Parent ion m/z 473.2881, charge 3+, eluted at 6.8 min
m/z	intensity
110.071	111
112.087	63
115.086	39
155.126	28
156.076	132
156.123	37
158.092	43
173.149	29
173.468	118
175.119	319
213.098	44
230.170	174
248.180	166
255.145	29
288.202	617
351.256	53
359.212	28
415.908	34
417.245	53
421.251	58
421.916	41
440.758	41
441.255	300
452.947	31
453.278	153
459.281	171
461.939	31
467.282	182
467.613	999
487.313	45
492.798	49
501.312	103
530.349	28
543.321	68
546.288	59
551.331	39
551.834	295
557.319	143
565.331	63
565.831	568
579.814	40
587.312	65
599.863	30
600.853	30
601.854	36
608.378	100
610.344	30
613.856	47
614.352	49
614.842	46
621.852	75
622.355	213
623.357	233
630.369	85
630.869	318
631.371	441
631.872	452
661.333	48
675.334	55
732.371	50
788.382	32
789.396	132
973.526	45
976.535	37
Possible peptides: {"(tmt)-K(tmt)REEELR": "98%"}
Modifications: a TMT 6/10/11-plex tag on the N-terminus and a TMT 6/10/11-plex tag on K1; Molecular formula: C55[13C]8H110N16[15N]2O18; Calculated mass: 1416.8455 Da; Precursor error: -2.1 ppm; Bonds covered: 5 of 6; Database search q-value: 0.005; Observed mass: 1416.842 Da; Order not fixed by the main ion series: K1-R2
Identified fragments:
* 112.087 = imm. R-NH3
* 158.092 = y1-NH3
* 175.119 = y1
* 230.170 = intact tag
* 288.202 = y2
* 417.245 = y3
* 467.282 = precursor-H2O+++
* 467.613 = precursor-NH3+++
* 492.798 = b4-NH3++
* 501.312 = b4++
* 546.288 = y4
* 557.319 = b5-NH3++
* 565.831 = b5++
* 613.856 = b6-NH3++
* 614.352 = b6-NH3++ iso1
* 675.334 = y5

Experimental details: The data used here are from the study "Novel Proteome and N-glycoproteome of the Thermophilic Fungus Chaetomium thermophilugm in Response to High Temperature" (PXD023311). The biological source of the sample is Thermochaetoides thermophila. The sample: strain: CGMCC 3.17990; material: mycelium; medium: CCM medium; time: 3 days growth; temperature: 30, 50 and 55 °C mixed in one TMT set; fraction: 13. The enzyme used for digestion was trypsin. Precursors were fragmented using HCD; instrument: Q Exactive Plus.